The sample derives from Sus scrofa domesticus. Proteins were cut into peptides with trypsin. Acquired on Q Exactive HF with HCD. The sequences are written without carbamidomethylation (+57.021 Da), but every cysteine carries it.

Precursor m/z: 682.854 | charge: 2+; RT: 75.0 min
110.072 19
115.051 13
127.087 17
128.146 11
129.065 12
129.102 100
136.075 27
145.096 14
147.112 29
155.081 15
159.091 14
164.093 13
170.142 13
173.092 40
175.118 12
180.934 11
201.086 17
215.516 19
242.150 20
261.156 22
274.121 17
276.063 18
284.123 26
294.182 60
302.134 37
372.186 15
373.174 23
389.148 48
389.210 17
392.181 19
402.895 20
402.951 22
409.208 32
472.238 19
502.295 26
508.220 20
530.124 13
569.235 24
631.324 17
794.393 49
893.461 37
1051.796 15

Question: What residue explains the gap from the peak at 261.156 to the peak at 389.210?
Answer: With a residue mass of 128.059, glutamine (Q) matches the gap of 128.054.

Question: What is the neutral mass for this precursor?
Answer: 1363.693 Da, found by subtracting 1.00728 from the m/z and multiplying the difference by 2.

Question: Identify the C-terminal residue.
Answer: That is lysine (K).

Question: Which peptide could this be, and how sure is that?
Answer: ATEAVVYELQNK
Reliability: 99%

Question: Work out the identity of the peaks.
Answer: y1-H2O+ = 129.10; Y immonium = 136.08; a2+ = 145.10; y1+ = 147.11; b2-H2O+ = 155.08; b2+ = 173.09; y2+ = 261.16; b3-H2O+ = 284.12; b3+ = 302.13; y3-NH3+ = 372.19; b4+ = 373.17; y3+ = 389.21; internal VYE = 392.18; b5+ = 472.24; y4+ = 502.30; y6+ = 794.39; y7+ = 893.46

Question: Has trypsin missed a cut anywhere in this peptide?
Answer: No.

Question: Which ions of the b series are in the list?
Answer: b2, b3, b4 and b5.

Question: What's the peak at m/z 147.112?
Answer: m/z 147.112, ion y1+, the last residue (K), charge 1+.

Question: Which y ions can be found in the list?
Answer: y1, y2, y3, y4, y6 and y7.